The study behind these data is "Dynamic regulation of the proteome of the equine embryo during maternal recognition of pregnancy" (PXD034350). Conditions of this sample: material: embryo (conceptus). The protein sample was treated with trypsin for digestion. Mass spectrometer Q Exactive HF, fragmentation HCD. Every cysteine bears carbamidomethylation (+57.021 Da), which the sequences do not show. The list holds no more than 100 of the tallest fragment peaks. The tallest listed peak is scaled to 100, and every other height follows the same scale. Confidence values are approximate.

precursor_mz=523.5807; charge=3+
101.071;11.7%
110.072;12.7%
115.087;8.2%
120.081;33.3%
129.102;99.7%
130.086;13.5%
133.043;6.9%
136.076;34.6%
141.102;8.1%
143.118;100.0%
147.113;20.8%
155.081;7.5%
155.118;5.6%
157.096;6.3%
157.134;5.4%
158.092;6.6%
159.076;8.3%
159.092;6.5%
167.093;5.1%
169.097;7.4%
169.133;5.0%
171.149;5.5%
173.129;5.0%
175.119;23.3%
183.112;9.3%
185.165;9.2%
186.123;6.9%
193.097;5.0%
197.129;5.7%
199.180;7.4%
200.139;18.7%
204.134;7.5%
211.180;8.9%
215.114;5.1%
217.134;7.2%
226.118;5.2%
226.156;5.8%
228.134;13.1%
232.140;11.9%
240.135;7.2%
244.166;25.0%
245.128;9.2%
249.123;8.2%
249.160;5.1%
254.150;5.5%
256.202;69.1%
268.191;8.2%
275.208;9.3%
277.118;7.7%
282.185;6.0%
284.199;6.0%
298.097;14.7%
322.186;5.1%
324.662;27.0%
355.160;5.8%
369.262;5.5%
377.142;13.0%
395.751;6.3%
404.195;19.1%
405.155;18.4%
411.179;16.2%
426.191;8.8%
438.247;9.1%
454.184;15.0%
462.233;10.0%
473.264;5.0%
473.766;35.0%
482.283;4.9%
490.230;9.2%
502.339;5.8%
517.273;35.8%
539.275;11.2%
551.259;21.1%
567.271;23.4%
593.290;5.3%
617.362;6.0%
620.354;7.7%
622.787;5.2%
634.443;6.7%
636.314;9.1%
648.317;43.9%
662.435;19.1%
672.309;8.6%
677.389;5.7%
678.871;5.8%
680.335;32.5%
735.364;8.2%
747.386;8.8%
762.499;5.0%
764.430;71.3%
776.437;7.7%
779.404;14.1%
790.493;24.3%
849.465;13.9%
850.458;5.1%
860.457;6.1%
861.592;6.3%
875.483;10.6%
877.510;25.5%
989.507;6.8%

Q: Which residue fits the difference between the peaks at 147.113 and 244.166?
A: Observed difference: 97.053. Matching residue: proline (P). Residue mass: 97.053.

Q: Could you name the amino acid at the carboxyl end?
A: Lysine [K].

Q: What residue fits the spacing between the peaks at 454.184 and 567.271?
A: Taking the difference yields 113.087, in agreement with leucine or isoleucine (L/I), residue mass 113.084.

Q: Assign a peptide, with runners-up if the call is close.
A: GVCHIPAADPFCPK (confident)

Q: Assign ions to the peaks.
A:
* 129.102 = a(2)
* 648.317 = y(5)
* 120.081 = imm. F
* 324.662 = y(5)++
* 244.166 = y(2)
* 567.271 = b(5)
* 551.259 = y(4)
* 147.113 = y(1)
* 404.195 = y(3)
* 405.155 = int. PFC
* 411.179 = int. CHI
* 454.184 = b(4)
* 130.086 = y(1)-NH3
* 110.072 = imm. H
* 539.275 = a(5)
* 426.191 = a(4)
* 735.364 = b(7)
* 240.135 = int. PAA
* 133.043 = imm. C(cam)
* 157.096 = b(2)
* 226.156 = y(2)-H2O
* 355.160 = int. PAAD

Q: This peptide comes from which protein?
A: S-methyl-5'-thioadenosine phosphorylase (LOC100065392, A0A3Q2KL85), residues 209 to 222 (not unique: other genes encoding it, 2).